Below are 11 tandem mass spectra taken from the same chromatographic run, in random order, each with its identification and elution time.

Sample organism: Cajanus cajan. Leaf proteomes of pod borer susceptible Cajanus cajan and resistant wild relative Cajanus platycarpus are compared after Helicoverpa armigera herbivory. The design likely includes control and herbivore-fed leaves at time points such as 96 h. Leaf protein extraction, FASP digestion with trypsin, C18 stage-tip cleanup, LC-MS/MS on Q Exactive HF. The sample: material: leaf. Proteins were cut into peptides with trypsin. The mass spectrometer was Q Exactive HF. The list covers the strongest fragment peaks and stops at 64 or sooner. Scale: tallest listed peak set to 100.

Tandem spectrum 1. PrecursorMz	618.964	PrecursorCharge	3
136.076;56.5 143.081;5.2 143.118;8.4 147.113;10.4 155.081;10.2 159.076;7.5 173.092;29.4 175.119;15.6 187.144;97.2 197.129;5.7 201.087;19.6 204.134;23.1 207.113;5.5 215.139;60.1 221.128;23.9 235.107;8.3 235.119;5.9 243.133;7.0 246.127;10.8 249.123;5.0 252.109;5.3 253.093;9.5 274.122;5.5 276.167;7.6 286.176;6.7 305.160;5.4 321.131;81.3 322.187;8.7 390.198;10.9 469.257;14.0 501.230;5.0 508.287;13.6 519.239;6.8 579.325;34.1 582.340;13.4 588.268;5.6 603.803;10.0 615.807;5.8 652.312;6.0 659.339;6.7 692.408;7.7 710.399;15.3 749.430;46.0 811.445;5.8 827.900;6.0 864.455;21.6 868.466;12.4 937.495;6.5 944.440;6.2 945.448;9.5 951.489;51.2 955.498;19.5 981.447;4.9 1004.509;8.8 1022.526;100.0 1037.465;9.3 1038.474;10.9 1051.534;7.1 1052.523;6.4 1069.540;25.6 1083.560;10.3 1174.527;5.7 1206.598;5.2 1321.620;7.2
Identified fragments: [(136.076, "immonium Y"), (173.092, "a2"), (175.119, "y1"), (201.087, "b2"), (305.160, "y2-NH3"), (322.187, "y2"), (469.257, "y3"), (582.340, "y4"), (603.803, "y11²⁺"), (652.312, "y12-H2O²⁺"), (710.399, "y6"), (811.445, "y7"), (827.900, "y15²⁺"), (868.466, "y8"), (937.495, "y9-H2O"), (955.498, "y9"), (1051.534, "y10-H2O"), (1052.523, "y10-NH3"), (1069.540, "y10"), (1206.598, "y11"), (1321.620, "y12")]
Proposed sequence: AEYAVDHNSGTGALFFR (prob. 99%)
Recorded at 69.6 min

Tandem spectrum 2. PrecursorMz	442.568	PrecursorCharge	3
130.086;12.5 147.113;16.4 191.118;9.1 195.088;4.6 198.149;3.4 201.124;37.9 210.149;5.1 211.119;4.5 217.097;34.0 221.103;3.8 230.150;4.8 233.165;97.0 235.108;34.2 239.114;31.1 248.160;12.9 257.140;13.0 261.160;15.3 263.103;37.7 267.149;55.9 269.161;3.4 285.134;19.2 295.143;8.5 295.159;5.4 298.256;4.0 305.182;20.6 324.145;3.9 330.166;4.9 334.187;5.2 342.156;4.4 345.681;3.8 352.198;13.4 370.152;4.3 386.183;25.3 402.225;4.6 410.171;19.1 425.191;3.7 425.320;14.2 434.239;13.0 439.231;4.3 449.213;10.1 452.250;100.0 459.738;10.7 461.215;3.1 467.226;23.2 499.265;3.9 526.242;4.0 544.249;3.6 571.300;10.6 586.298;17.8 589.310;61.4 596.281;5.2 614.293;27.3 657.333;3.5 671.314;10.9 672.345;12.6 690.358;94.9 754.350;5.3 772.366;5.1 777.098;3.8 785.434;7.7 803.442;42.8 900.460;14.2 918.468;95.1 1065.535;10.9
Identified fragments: [(130.086, "y1-NH3"), (147.113, "y1"), (211.119, "int. TH-CO"), (221.103, "int. TH-H2O"), (230.150, "y2-H2O"), (233.165, "a2"), (235.108, "int. FD-CO"), (239.114, "int. TH"), (248.160, "y2"), (257.140, "int. HF-CO"), (261.160, "b2"), (263.103, "int. FD"), (267.149, "int. FF-CO"), (285.134, "int. HF"), (295.143, "int. FF"), (295.159, "y5²⁺"), (305.182, "y3"), (330.166, "int. DIT"), (334.187, "int. ITH-H2O"), (342.156, "int. HFG"), (345.681, "y6²⁺"), (352.198, "int. ITH"), (386.183, "int. THF"), (402.225, "y7²⁺"), (410.171, "int. FFD"), (434.239, "y4-H2O"), (452.250, "y4"), (459.738, "y8²⁺"), (467.226, "int. DITH"), (499.265, "int. ITHF"), (571.300, "y5-H2O"), (589.310, "y5"), (672.345, "y6-H2O"), (690.358, "y6"), (785.434, "y7-H2O"), (803.442, "y7"), (900.460, "y8-H2O"), (918.468, "y8"), (1065.535, "y9")]
Proposed sequence: LFFDITHFGTK (prob. 99%)
Recorded at 91.0 min

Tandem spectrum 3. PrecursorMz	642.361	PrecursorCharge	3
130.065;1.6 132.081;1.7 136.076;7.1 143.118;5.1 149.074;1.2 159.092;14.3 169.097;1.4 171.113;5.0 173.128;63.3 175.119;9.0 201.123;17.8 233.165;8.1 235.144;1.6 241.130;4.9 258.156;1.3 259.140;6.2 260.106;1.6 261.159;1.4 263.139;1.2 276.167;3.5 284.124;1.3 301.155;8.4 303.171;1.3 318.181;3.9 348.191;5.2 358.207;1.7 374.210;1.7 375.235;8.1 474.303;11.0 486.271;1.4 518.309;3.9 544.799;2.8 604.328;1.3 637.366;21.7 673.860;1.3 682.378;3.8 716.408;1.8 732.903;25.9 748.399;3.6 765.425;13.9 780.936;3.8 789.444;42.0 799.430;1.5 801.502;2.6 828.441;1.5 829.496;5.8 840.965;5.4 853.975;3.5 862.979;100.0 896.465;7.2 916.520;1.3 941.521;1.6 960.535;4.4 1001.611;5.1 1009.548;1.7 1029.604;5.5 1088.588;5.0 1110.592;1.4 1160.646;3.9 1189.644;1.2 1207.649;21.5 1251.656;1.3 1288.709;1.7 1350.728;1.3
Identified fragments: [(136.076, "immonium Y"), (173.128, "a2"), (175.119, "y1"), (201.123, "b2"), (233.165, "int. LF-CO"), (235.144, "int. YV-CO"), (258.156, "y2-H2O"), (259.140, "y2-NH3"), (260.106, "int. MQ"), (261.159, "int. LF"), (263.139, "int. YV"), (276.167, "y2"), (348.191, "b3"), (358.207, "y3-NH3"), (374.210, "y6-H2O²⁺"), (375.235, "y3"), (474.303, "y4"), (518.309, "int. FLTR"), (604.328, "y10²⁺"), (637.366, "y5"), (673.860, "y11-NH3²⁺"), (682.378, "y11²⁺"), (732.903, "y12²⁺"), (748.399, "y6-NH3"), (765.425, "y6"), (780.936, "y13-NH3²⁺"), (789.444, "y13²⁺"), (853.975, "y14-H2O²⁺"), (862.979, "y14²⁺"), (896.465, "y7"), (916.520, "b8"), (1001.611, "a9"), (1009.548, "y8"), (1029.604, "b9"), (1110.592, "y9"), (1160.646, "b10"), (1189.644, "y10-H2O"), (1207.649, "y10"), (1288.709, "b11")]
Proposed sequence: SLFLTRPTLMQYVVTR (prob. 99%)
Recorded at 94.0 min

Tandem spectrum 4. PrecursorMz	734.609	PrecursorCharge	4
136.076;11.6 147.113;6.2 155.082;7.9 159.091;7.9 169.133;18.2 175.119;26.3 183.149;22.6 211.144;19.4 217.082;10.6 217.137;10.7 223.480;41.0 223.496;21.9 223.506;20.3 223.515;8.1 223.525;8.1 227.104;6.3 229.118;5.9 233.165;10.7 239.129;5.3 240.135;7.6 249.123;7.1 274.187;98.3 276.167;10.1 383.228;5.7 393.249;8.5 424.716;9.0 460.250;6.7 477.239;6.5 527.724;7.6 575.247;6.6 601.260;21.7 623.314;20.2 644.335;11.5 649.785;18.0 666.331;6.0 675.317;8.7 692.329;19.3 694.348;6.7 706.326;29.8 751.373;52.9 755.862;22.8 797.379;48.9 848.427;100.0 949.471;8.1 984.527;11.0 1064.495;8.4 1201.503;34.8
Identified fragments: [(136.076, "immonium Y"), (155.082, "int. PG"), (175.119, "y1"), (183.149, "int. PI-CO"), (211.144, "int. PI"), (217.082, "int. DT"), (217.137, "a2"), (229.118, "int. ID"), (249.123, "int. TF"), (274.187, "y2"), (424.716, "y8²⁺"), (460.250, "y4"), (527.724, "b9²⁺"), (575.247, "int. PGAYAD"), (601.260, "b10²⁺"), (623.314, "y5"), (649.785, "b11²⁺"), (694.348, "y6"), (706.326, "b12²⁺"), (751.373, "y7"), (755.862, "b13²⁺"), (797.379, "b14-H2O²⁺"), (848.427, "y8"), (949.471, "y9"), (1064.495, "y10"), (1201.503, "b10")]
Proposed sequence: LMEYADHHGFPIVTFIDTPGAYADVR (prob. 99%)
Recorded at 98.8 min

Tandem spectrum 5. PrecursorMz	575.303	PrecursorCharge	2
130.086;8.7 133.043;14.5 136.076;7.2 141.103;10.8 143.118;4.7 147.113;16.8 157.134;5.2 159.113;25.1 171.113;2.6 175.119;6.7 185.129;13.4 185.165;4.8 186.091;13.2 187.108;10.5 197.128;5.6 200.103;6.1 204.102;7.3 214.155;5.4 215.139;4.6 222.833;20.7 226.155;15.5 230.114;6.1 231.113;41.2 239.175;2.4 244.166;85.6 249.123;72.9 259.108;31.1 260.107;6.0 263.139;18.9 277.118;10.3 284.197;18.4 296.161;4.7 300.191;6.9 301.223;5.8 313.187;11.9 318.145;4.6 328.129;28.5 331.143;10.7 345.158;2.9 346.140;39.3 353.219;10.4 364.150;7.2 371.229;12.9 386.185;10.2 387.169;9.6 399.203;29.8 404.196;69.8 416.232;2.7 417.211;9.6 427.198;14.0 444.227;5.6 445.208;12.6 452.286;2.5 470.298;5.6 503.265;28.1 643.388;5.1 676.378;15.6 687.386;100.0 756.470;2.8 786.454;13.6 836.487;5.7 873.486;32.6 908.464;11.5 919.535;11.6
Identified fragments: [(130.086, "y1-NH3"), (133.043, "immonium C(cam)"), (143.118, "int. AV-CO"), (147.113, "y1"), (157.134, "int. IA-CO"), (159.113, "int. SV-CO"), (171.113, "int. AV"), (185.129, "int. IA"), (187.108, "int. SV"), (226.155, "y2-H2O"), (244.166, "y2"), (249.123, "a2"), (259.108, "b2-H2O"), (260.107, "int. VC[Carbamidomethyl]"), (277.118, "b2"), (284.197, "int. VIA"), (300.191, "int. SVI"), (331.143, "int. AVC[Carbamidomethyl]"), (346.140, "b3-H2O"), (364.150, "b3"), (371.229, "int. SVIA"), (386.185, "y3-H2O"), (387.169, "y3-NH3"), (404.196, "y3"), (444.227, "int. IAVC[Carbamidomethyl]"), (445.208, "b4-H2O"), (503.265, "y4"), (687.386, "y6"), (786.454, "y7"), (873.486, "y8")]
Proposed sequence: EFSVIAVC[Carbamidomethyl]PK (prob. 99%)
Recorded at 69.1 min

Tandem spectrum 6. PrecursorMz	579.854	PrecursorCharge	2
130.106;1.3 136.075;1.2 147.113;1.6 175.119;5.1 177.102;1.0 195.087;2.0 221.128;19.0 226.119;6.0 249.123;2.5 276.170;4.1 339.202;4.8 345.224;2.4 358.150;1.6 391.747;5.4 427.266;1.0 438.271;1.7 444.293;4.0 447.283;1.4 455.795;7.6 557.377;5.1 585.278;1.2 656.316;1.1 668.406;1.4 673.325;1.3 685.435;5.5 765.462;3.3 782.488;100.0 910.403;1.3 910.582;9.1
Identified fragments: [(175.119, "y1"), (221.128, "a2"), (226.119, "int. PQ"), (249.123, "b2"), (276.170, "int. FK"), (339.202, "int. PQI"), (345.224, "y3"), (391.747, "y7²⁺"), (427.266, "y4-NH3"), (438.271, "int. PQIV"), (444.293, "y4"), (447.283, "y8-NH3²⁺"), (455.795, "y8²⁺"), (557.377, "y5"), (668.406, "y6-NH3"), (685.435, "y6"), (765.462, "y7-NH3"), (782.488, "y7"), (910.582, "y8")]
Proposed sequence: TFKPQIVGLR (prob. 99%)
Recorded at 60.2 min

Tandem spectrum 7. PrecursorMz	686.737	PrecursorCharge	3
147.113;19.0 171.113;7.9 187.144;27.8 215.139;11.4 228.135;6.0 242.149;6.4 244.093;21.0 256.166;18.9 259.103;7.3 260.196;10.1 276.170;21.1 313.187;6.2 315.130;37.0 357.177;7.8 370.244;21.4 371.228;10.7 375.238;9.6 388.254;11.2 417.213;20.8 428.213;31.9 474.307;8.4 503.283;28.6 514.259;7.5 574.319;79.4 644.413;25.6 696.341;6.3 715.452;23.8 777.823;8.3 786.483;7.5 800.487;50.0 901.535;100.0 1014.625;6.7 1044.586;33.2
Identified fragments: [(147.113, "y1"), (171.113, "int. GL"), (187.144, "int. IT-CO"), (215.139, "int. IT"), (228.135, "int. NI"), (242.149, "int. QI"), (244.093, "int. DQ"), (256.166, "int. VVG"), (259.103, "int. GSN"), (260.196, "y2"), (276.170, "b2"), (313.187, "int. GLAA"), (315.130, "int. ADQ"), (357.177, "int. DQI"), (370.244, "y3-H2O"), (371.228, "y3-NH3"), (375.238, "b3"), (388.254, "y3"), (428.213, "int. LADQ"), (474.307, "b4"), (503.283, "y4"), (574.319, "y5"), (644.413, "b6"), (715.452, "b7"), (786.483, "b8"), (800.487, "y7"), (901.535, "y8"), (1014.625, "y9"), (1044.586, "b11")]
Proposed sequence: FKVVGLAAGSNITLLADQIK (prob. 99%)
Recorded at 95.8 min

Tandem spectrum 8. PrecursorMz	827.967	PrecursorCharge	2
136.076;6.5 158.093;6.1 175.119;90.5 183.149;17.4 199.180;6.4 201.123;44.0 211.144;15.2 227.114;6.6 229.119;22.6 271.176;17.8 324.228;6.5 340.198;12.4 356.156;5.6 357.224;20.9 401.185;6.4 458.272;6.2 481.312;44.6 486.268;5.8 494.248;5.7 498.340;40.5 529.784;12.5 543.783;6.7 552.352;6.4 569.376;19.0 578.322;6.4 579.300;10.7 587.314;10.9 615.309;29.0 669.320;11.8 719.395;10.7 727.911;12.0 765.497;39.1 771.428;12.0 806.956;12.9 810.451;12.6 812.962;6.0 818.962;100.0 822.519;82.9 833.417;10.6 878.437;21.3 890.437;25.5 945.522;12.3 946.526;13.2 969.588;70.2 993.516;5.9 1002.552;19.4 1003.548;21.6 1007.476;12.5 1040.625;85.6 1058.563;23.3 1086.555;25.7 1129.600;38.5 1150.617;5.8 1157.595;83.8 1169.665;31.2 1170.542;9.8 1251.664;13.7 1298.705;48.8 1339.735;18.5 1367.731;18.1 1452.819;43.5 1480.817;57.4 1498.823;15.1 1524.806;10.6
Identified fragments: [(158.093, "y1-NH3"), (175.119, "y1"), (183.149, "int. PL-CO"), (201.123, "b2"), (211.144, "int. PL"), (271.176, "y2-NH3"), (324.228, "int. PLL"), (340.198, "b3-NH3"), (357.224, "b3"), (458.272, "a4"), (481.312, "y4-NH3"), (486.268, "b4"), (494.248, "b9²⁺"), (498.340, "y4"), (543.783, "b10²⁺"), (552.352, "y5-NH3"), (569.376, "y5"), (579.300, "b11²⁺"), (587.314, "a5"), (615.309, "b5"), (669.320, "b6-NH3"), (719.395, "y13-NH3²⁺"), (727.911, "y13²⁺"), (765.497, "y7"), (771.428, "y14²⁺"), (818.962, "parent-H2O²⁺"), (822.519, "y8"), (833.417, "b7"), (890.437, "b8"), (969.588, "y9"), (1040.625, "y10"), (1058.563, "a10"), (1086.555, "b10"), (1129.600, "a11"), (1157.595, "b11"), (1169.665, "y11"), (1298.705, "y12"), (1339.735, "a13"), (1367.731, "b13"), (1452.819, "a14"), (1480.817, "b14"), (1524.806, "y14-NH3")]
Proposed sequence: ISREEAFGPVAPLLR (prob. 99%)
Recorded at 79.5 min

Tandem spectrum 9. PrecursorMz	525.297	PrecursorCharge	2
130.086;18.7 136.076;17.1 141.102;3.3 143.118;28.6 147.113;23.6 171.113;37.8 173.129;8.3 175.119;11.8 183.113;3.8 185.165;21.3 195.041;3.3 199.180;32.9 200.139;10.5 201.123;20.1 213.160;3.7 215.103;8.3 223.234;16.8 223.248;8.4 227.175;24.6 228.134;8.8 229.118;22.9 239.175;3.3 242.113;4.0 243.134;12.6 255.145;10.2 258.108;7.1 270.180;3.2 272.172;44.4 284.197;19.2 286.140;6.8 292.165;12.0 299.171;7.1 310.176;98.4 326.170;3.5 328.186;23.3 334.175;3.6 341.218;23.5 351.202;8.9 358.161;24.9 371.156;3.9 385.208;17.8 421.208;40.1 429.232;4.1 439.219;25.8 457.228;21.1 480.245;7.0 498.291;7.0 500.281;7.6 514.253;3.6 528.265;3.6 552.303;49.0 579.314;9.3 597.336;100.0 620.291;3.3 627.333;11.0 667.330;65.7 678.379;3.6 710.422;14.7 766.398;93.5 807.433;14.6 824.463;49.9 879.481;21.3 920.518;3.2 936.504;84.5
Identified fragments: [(130.086, "y1-NH3"), (136.076, "immonium Y"), (143.118, "a2"), (147.113, "y1"), (171.113, "b2"), (185.165, "int. IV-CO"), (201.123, "int. DI-CO"), (213.160, "int. IV"), (215.103, "int. VD"), (229.118, "int. DI"), (243.134, "int. IE"), (270.180, "int. GIV"), (284.197, "b3"), (292.165, "y2-H2O"), (310.176, "y2"), (328.186, "int. IVD"), (358.161, "int. DIE"), (385.208, "int. GIVD"), (421.208, "y3-H2O"), (439.219, "y3"), (457.228, "int. VDIE"), (498.291, "b5"), (552.303, "y4"), (667.330, "y5"), (766.398, "y6"), (879.481, "y7"), (936.504, "y8")]
Proposed sequence: LGIVDIEYK (prob. 99%)
Likely interfering peptide: LLNLPVEPR [z=2] - y1 175.119, b2 227.175, y2 272.172, b3 341.218, y4 500.281, y5 597.336, y6 710.422, y7 824.463
Recorded at 72.8 min

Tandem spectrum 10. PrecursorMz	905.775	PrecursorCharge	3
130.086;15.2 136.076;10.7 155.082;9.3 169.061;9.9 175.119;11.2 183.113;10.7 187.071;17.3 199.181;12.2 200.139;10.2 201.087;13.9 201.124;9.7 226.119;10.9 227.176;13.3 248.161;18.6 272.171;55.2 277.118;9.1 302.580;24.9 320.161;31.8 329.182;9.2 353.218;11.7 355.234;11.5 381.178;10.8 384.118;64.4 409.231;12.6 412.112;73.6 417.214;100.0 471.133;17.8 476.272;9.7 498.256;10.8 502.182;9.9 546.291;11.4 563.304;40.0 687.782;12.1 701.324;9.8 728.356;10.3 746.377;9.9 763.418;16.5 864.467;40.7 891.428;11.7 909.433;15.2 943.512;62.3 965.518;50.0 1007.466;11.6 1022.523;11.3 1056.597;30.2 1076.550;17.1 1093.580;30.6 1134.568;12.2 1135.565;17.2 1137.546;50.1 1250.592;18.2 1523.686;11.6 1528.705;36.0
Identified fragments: [(130.086, "y1-NH3"), (136.076, "immonium Y"), (248.161, "y2"), (320.161, "int. ATF"), (329.182, "int. VQT"), (476.272, "y4"), (563.304, "y5"), (728.356, "b7-H2O"), (746.377, "b7"), (763.418, "y7"), (864.467, "y8"), (891.428, "b8-H2O"), (909.433, "b8"), (965.518, "y9"), (1022.523, "b9"), (1076.550, "y10-NH3"), (1093.580, "y10"), (1137.546, "b10"), (1523.686, "b14")]
Proposed sequence: LPEATFSYLDAEGEVQTTTVSDLTK (prob. 90%)
Recorded at 95.4 min

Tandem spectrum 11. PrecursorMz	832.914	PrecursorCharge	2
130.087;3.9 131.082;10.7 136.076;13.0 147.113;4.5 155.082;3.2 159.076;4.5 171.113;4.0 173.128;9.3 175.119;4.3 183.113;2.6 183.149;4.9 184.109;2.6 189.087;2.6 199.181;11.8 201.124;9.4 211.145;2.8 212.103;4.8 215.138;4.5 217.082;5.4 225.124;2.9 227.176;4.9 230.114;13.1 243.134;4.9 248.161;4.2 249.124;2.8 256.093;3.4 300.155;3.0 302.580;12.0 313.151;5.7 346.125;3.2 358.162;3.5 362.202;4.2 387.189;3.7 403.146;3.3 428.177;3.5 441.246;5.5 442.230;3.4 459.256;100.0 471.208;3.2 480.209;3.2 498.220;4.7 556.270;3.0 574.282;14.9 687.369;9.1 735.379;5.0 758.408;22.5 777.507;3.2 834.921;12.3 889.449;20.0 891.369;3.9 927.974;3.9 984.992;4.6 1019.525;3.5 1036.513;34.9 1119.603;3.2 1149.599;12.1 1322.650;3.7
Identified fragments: [(130.087, "y1-NH3"), (131.082, "int. GT-CO"), (147.113, "y1"), (159.076, "int. GT"), (171.113, "b2"), (184.109, "int. PN-CO"), (189.087, "int. TD-CO"), (212.103, "int. PN"), (215.138, "int. EL-CO"), (217.082, "int. TD"), (225.124, "int. EL-H2O"), (243.134, "int. EL"), (248.161, "y2"), (300.155, "int. AID"), (313.151, "int. PNT"), (346.125, "int. TDE"), (358.162, "int. DEL"), (362.202, "y3"), (387.189, "b4"), (403.146, "int. GTDE"), (428.177, "int. DPNT"), (441.246, "y4-H2O"), (442.230, "y4-NH3"), (459.256, "y4"), (498.220, "b5-H2O"), (556.270, "y5-H2O"), (574.282, "y5"), (687.369, "y6"), (758.408, "y7"), (889.449, "y8"), (1036.513, "y9"), (1149.599, "y10")]
Proposed sequence: LGTDELFMAIDPNTK (prob. 99%)
Recorded at 93.4 min